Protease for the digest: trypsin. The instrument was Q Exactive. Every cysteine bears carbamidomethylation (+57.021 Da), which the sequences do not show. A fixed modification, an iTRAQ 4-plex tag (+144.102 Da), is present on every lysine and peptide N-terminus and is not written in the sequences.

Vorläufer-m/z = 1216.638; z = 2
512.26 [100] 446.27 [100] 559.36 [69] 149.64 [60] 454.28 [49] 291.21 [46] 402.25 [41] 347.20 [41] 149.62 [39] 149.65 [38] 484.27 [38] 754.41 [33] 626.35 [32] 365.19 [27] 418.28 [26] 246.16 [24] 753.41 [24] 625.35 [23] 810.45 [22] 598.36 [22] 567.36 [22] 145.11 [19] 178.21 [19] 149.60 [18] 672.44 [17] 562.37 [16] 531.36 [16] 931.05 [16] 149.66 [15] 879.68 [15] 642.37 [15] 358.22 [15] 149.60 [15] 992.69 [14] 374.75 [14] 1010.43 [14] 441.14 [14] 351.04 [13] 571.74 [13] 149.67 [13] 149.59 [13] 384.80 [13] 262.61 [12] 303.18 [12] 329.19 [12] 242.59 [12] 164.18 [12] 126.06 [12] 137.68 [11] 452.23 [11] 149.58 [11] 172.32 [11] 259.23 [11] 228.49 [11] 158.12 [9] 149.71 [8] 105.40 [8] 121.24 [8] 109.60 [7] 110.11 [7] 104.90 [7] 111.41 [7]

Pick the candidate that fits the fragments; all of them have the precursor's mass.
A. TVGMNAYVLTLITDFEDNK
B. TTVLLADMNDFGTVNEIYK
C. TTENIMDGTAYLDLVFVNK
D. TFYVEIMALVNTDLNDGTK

The answer is B, TTVLLADMNDFGTVNEIYK.

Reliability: almost certain
Marked peaks: cleaved tag at 145.11 | b1 at 246.16 | y1 at 291.21 | b2-18 at 329.19 | b2 at 347.20 | a3 at 418.28 | b3 at 446.27 | y2 at 454.28 | a4 at 531.36 | b4 at 559.36 | y3 at 567.36 | b5 at 672.44 | y5 at 810.45